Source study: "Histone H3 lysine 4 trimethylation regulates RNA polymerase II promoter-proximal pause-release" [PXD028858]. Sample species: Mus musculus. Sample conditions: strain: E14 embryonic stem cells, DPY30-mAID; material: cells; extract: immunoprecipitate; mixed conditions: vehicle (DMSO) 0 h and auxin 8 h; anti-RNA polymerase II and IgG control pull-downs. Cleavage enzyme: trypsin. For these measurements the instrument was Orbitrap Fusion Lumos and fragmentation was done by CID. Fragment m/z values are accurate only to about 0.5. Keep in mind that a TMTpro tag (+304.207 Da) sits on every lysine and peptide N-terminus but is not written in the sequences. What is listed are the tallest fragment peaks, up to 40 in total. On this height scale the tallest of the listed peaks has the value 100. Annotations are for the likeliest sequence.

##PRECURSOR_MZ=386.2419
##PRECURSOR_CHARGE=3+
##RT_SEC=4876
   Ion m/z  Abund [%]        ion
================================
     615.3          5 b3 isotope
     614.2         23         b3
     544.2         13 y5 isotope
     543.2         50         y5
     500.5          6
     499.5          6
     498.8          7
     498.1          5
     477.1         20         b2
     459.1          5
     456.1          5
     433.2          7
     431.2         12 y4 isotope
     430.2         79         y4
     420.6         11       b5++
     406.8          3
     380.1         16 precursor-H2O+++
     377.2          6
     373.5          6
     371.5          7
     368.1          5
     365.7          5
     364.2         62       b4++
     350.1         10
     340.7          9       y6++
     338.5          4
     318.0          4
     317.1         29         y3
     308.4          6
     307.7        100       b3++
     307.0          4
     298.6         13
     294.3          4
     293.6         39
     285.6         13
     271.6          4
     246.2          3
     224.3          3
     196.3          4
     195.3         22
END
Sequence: ATHLIAAR
Probability: 99%
Mods: only the fixed ones; Formula: C45[13C]7H90N14[15N]2O13; Calculated mass: 1155.7049 Da; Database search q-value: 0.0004; Protein's organism: Mus musculus; Neutral mass: 1155.704 Da